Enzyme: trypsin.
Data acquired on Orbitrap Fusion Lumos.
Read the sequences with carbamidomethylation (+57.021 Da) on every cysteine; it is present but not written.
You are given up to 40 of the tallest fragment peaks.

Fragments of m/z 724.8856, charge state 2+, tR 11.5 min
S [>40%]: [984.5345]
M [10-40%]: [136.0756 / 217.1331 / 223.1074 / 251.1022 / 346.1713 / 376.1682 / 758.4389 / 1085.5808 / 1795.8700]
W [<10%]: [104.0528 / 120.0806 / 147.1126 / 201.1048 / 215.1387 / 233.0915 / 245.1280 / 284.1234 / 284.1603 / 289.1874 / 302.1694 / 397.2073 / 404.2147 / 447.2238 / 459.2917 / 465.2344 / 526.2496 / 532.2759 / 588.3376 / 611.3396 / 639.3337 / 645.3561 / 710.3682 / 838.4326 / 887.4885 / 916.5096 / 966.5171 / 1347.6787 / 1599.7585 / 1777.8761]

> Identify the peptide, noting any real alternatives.
YSLTPEGLELAQK [firm]

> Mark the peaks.
immonium Y at 136.0756, y(1) at 147.1126, LT internal at 215.1387, a(2) at 223.1074, b(2)-H2O at 233.0915, b(2) at 251.1022, PEG internal at 284.1234, SLT-H2O internal at 284.1603, SLT internal at 302.1694, PEGL internal at 397.2073, b(4)-H2O at 447.2238, y(4) at 459.2917, b(4) at 465.2344, PEGLE internal at 526.2496, y(5) at 588.3376, PEGLEL internal at 639.3337, y(7) at 758.4389, y(8) at 887.4885, y(9)-H2O at 966.5171, y(9) at 984.5345, y(10) at 1085.5808

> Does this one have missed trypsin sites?
No missed sites.